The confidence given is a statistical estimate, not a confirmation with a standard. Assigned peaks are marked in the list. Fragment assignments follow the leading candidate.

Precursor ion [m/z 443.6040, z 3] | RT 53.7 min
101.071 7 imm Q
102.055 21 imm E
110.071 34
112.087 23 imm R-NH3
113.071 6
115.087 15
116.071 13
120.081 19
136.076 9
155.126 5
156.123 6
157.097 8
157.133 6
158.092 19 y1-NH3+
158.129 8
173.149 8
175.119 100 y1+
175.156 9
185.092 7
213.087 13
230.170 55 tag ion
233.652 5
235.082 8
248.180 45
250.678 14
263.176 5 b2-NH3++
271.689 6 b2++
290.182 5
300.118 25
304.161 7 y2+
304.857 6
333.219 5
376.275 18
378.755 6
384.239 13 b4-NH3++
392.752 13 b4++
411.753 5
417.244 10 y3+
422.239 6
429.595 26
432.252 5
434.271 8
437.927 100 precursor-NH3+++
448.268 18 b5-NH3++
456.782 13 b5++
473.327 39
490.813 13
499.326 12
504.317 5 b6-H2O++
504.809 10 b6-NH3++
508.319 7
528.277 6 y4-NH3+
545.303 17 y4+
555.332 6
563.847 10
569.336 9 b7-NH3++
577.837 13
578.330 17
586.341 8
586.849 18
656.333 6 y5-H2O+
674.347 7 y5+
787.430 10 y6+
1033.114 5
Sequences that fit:
1) (tmt)-RRLEQLER	0.99
Modifications: a TMT 6/10/11-plex tag on the N-terminus
Taxon: Mus musculus
Precursor neutral mass: 1327.790 Da
Order not fixed by the main ion series: R1-R2

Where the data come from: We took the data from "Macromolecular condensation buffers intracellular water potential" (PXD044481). The specimen is from Mus musculus. The sample: material: primary lung fibroblasts; tmt channels: control, hypoosmotic, hyperosmotic, low temperature, high temperature (duplicates) mixed in one run. Protein digestion was performed with trypsin. Mass spectrometer: Q Exactive. Fragmentation method: HCD.